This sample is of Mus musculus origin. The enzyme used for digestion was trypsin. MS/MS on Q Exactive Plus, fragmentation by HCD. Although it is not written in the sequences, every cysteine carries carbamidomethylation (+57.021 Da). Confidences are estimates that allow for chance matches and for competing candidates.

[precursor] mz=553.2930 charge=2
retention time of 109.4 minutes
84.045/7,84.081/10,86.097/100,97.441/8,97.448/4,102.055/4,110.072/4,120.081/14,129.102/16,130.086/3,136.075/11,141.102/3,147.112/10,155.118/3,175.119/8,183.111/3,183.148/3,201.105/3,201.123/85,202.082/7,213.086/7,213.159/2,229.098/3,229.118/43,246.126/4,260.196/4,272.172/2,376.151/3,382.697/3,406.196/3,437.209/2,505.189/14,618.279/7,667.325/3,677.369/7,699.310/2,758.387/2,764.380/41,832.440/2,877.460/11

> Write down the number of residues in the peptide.
The peptide has 9 residues.

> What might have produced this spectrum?
DILPDYELK 99%

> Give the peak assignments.
imm. L/I = 86.097; a2 = 201.123; b2 = 229.118; y6 = 764.380; y1-18 = 129.102; internal PDYE = 505.189; y7 = 877.460; imm. Y = 136.075; y1 = 147.112; imm. K-17 = 84.081; internal PDYEL = 618.279; internal PD = 213.086; imm. E-18 = 84.045; y2 = 260.196; imm. E = 102.055; internal YEL = 406.196; y6(2+) = 382.697; internal PDY = 376.151; y5 = 667.325; y1-17 = 130.086

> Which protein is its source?
Gamma-aminobutyric acid type B receptor subunit 1 (Gabbr1, Q9WV18), residues 203 to 211.

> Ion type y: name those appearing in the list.
y1, y2, y5, y6 and y7.